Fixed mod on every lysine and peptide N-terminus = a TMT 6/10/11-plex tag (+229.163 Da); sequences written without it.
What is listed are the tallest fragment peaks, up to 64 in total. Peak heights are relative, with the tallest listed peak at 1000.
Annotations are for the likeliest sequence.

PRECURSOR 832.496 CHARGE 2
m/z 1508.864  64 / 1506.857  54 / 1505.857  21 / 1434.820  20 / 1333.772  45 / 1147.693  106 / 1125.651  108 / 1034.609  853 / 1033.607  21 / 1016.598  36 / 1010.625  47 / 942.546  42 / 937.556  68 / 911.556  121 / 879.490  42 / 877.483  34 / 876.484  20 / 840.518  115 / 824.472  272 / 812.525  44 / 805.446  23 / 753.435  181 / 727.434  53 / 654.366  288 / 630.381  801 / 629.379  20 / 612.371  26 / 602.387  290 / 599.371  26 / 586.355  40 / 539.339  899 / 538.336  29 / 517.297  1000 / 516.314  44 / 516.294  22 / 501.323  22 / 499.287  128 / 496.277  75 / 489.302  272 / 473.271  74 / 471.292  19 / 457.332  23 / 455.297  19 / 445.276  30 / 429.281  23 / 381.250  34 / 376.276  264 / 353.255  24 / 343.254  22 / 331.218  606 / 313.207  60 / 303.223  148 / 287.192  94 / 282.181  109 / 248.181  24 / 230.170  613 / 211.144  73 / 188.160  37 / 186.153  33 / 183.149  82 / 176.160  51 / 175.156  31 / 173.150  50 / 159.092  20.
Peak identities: 376.276: y1 +K; 539.339: y2 +Y; 654.366: y3 +D; 753.435: y4 +V; 824.472: y5 +A; 937.556: y6 +I; 1034.609: y7 +P; 1147.693: y8 +L; 1333.772: y9 +W; 331.218: b1 +T; 517.297: b2 +W; 630.381: b3 +L; 727.434: b4 +P; 840.518: b5 +I; 911.556: b6 +A; 1010.625: b7 +V; 1125.651: b8 +D; 1016.598: y7-H2O; 499.287: b2-H2O; 612.371: b3-H2O; 303.223: a1; 489.302: a2; 602.387: a3; 812.525: a5; 183.149: int. LP-CO; 211.144: int. LP; 282.181: int. PIA; 381.250: int. PIAV; 496.277: int. PIAVD; 159.092: imm. W; 230.170: intact tag
Possible identities:
  TWLPIAVDYK, probability 0.99
Modifications: only the fixed ones
Molecular formula: C75[13C]8H128N14[15N]2O19
Theoretical neutral mass: 1662.9751 Da
Explained intensity: 87%
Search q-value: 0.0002
Source protein: alpha-glucosidase (Mal-A5, Q5U124)
Location: 468-477
Neutral mass: 1662.977 Da
Stretches of unproven order: none

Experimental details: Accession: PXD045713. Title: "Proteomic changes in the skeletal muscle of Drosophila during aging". Organism of origin: Drosophila melanogaster. Sample details: run type: fraction series; strain: w1118; material: thorax (skeletal muscle), male; mixed conditions: age 1 week and 8 weeks; fraction: 13. Proteolysis was carried out with trypsin. Instrument = Orbitrap Fusion; fragmentation = HCD.